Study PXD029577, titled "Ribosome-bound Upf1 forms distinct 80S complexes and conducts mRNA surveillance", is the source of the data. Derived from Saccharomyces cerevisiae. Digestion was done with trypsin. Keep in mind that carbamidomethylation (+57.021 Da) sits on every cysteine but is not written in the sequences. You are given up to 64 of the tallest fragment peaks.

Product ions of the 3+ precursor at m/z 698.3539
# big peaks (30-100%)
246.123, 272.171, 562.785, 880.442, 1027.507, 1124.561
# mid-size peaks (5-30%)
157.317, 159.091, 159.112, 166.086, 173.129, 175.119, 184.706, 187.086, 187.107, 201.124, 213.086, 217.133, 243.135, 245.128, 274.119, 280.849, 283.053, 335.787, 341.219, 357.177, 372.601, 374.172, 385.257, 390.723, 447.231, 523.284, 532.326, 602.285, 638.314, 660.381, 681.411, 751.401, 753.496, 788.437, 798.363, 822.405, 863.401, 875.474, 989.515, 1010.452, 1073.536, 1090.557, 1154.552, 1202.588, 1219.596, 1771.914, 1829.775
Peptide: VM[Oxidation]SLWQLETNSQQFLPR - very high, 98%
Modified residues: oxidation on M2; Elemental formula: C93H145N25O28S; Mass error: -0.6 ppm; Intensity explained: 21%; Cleavages seen: 11 of 16; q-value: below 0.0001; Protein match: NET1-associated nuclear protein 1 (NAN1, Q02931); Position in protein: 320-336; Order not shown by the fragments: V1-L4, W5-L7
Matched peaks: {"175.119": "y1", "272.171": "y2", "385.257": "y3", "532.326": "y4", "660.381": "y5", "788.437": "y6", "875.474": "y7", "989.515": "y8", "1090.557": "y9", "1219.596": "y10", "447.231": "b4", "1073.536": "y9-NH3", "1202.588": "y10-NH3", "159.091": "immonium W"}
Likely interfering peptide: SWPFELDTFQK (2+), giving b2 274.119, y4 523.284, y5 638.314, y6 751.401, y7 880.442, y8 1027.507, y9 1124.561